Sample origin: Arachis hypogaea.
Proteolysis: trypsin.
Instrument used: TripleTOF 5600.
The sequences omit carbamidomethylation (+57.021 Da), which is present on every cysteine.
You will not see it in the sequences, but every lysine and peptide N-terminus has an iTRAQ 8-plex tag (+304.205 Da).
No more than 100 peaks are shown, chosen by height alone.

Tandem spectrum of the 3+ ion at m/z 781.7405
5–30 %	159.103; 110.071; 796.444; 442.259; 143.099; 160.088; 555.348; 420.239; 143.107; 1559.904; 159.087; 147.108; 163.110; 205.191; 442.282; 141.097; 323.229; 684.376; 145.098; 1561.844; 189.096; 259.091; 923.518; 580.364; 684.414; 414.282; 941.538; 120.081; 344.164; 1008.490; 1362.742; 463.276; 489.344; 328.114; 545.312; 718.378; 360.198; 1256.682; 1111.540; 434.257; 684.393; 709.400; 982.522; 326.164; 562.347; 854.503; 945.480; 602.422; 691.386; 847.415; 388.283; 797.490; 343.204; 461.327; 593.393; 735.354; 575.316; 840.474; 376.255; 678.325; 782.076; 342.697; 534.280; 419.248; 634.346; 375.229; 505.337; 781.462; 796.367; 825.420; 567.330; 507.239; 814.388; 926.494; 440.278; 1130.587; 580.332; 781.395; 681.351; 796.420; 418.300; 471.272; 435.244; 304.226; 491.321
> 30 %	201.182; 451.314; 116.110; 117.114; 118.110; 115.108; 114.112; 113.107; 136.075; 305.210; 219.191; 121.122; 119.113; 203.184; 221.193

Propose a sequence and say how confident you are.
HLEIGSYQEWSEEK
Estimated probability: 99%
Lower-ranked matches: none

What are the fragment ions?
451.314  y(1)+
116.110  tag reporter
117.114  tag reporter
118.110  tag reporter
115.108  tag reporter
114.112  tag reporter
113.107  tag reporter
136.075  imm Y
305.210  whole tag
121.122  tag reporter
119.113  tag reporter
110.071  imm H
796.444  y(4)+
555.348  b(2)+
923.518  b(6)-H2O+
580.364  y(2)+
414.282  a(1)+
941.538  b(6)+
1111.540  y(6)+
684.393  b(3)+
709.400  y(3)+
982.522  y(5)+
562.347  y(2)-H2O+
854.503  b(5)+
691.386  y(3)-H2O+
797.490  b(4)+
342.697  b(3)++
681.351  b(9)++
471.272  b(6)++

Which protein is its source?
phosphoenolpyruvate carboxylase (Ahy_A03g014768, A0A445DYI0), residues 477 to 490 (shared; other genes: 2).

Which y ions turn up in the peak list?
y1, y2, y3, y4, y5 and y6.